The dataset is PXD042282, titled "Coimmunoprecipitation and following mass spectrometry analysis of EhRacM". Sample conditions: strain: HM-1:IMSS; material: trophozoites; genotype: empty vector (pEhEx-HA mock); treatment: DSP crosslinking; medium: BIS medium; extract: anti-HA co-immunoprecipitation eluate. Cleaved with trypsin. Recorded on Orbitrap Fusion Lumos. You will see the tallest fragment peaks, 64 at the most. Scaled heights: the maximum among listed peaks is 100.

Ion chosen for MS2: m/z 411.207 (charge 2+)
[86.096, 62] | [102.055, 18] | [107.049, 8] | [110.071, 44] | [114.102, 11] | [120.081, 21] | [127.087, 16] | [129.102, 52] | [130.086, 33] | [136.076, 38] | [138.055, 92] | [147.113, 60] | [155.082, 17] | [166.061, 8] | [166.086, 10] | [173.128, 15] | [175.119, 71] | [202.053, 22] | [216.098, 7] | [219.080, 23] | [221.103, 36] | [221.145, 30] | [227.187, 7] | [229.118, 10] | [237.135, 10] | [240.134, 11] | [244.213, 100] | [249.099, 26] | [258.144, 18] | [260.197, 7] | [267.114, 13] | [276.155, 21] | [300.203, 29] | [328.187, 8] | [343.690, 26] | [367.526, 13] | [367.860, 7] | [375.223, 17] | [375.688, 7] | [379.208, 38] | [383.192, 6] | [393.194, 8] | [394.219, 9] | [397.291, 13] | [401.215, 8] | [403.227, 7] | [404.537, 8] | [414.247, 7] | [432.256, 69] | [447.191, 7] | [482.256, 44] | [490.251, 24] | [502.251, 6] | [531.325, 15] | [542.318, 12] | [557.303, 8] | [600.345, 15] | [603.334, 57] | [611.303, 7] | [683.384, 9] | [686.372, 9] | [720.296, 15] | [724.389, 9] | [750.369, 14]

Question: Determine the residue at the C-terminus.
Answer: Lysine, written K.

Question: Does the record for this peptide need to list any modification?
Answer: Yes, the following: oxidation on M2.

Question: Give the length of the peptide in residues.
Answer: 7 amino acid residues.

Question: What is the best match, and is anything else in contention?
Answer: AM(ox)LDVEK
Confidence: 0.99

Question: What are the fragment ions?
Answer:
- 86.096: imm(L/I)
- 102.055: imm(E)
- 129.102: y(1)-H2O
- 130.086: y(1)-NH3
- 147.113: y(1)
- 155.082: b(2)-CH4SO
- 219.080: b(2)
- 258.144: y(2)-H2O
- 276.155: y(2)
- 328.187: LDV internal
- 343.690: y(6)-CH4SO^2
- 375.223: y(3)
- 375.688: y(6)^2
- 379.208: precursor-CH4SO^2
- 383.192: b(4)-CH4SO
- 447.191: b(4)
- 490.251: y(4)
- 603.334: y(5)
- 611.303: b(6)-CH4SO
- 686.372: y(6)-CH4SO
- 750.369: y(6)

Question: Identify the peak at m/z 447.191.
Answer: m/z 447.191: b(4), the first 4 residues (AMLD), charge 1+.

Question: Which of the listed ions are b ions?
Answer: b2 and b4.

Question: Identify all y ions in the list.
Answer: y1, y2, y3, y4, y5 and y6.